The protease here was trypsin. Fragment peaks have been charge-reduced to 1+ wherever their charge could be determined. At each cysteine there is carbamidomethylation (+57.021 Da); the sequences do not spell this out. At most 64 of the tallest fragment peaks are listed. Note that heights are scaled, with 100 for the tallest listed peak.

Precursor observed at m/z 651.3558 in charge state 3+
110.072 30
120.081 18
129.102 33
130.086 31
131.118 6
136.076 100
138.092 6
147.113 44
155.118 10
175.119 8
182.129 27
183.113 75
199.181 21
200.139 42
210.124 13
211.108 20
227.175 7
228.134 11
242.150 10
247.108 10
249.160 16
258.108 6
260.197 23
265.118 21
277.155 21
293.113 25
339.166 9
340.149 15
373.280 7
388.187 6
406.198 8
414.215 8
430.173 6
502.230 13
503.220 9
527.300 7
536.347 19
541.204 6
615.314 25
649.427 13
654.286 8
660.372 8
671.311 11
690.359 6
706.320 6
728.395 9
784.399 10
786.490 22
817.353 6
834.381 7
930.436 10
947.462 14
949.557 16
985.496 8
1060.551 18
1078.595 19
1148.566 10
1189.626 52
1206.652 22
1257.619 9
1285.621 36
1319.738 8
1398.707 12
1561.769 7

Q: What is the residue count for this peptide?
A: The peptide has 15 residues.

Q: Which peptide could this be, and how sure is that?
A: QVEYLIQEYHIYLLK, probability 0.99

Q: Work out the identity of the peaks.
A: y1 at 147.11, y2 at 260.20, y3 at 373.28, y4 at 536.35, y5 at 649.43, y6 at 786.49, y7 at 949.56, y8 at 1078.60, y9 at 1206.65, y10 at 1319.74, y10²⁺ at 660.37, b2 at 228.13, y1-H2O at 129.10, y1-NH3 at 130.09, y9-NH3 at 1189.63, b2-H2O at 210.12, b2-NH3 at 211.11, b3-H2O at 339.17, b3-NH3 at 340.15, b4-H2O at 502.23, b4-NH3 at 503.22, b5-H2O at 615.31, b6-H2O at 728.40, b8-H2O at 985.50, b9-H2O at 1148.57, b10-H2O at 1285.62, b11-H2O at 1398.71, b12-H2O at 1561.77, a2 at 200.14, internal LI-CO at 199.18, internal LI at 227.18, internal IQ at 242.15, internal YL-CO at 249.16, internal QE at 258.11, internal EY-CO at 265.12, internal YL at 277.16, internal EY at 293.11, internal EYL-H2O at 388.19, internal EYL at 406.20, internal YHI at 414.22, internal EYH at 430.17, internal HIYL at 527.30, H immonium at 110.07, Y immonium at 136.08

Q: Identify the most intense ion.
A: That's Y immonium at m/z 136.076, in other words the immonium ion of tyrosine.

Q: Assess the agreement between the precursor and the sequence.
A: Since the calculated m/z is 651.3558, the error works out to 0.0 ppm.

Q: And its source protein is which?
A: Aspartate aminotransferase (LOC118263189, A0A9R0EFN9, Spodoptera frugiperda), residues 363 to 377.